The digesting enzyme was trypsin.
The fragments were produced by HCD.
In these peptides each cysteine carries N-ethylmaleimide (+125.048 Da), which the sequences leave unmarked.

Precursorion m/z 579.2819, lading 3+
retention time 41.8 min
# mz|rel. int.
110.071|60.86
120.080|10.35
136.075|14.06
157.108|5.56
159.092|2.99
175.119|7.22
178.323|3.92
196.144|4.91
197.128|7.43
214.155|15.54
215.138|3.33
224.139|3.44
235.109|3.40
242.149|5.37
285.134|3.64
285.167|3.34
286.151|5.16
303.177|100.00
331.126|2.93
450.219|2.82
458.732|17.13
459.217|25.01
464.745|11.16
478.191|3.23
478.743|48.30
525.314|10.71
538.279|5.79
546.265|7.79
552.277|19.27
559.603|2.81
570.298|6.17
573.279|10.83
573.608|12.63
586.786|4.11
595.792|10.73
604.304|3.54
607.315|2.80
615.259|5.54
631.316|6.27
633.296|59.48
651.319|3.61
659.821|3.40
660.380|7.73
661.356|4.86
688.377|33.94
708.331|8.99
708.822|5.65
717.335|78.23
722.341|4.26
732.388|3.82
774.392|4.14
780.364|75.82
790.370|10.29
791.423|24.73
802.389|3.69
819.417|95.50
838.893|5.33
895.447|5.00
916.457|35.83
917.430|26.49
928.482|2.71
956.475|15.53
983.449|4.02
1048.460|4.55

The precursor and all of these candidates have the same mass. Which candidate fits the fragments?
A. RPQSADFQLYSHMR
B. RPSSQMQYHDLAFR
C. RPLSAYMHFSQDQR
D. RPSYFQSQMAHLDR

Answer: C
Ion matches (b and y): 3 for A, 2 for B, 18 for C and 3 for D.

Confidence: secure, 99%
Ion assignments:
imm(H)	110.071
imm(F)	120.080
imm(Y)	136.075
y1-H2O	157.108
y1	175.119
int. AY	235.109
int. HF	285.134
y2-H2O	285.167
y2-NH3	286.151
y2	303.177
int. SQD	331.126
y7 2+	459.217
int. FSQD	478.191
b8 2+	478.743
b5	525.314
y4	546.265
b9 2+	552.277
precursor-H2O 3+	573.279
precursor-NH3 3+	573.608
b10-H2O 2+	586.786
b10 2+	595.792
y5	633.296
b11 2+	659.821
a6	660.380
b6	688.377
b12-H2O 2+	708.331
b12-NH3 2+	708.822
b12 2+	717.335
y6	780.364
y13 2+	790.370
a7	791.423
b7-NH3	802.389
b7	819.417
y7	917.430
a8	928.482
b8	956.475
y8	1048.460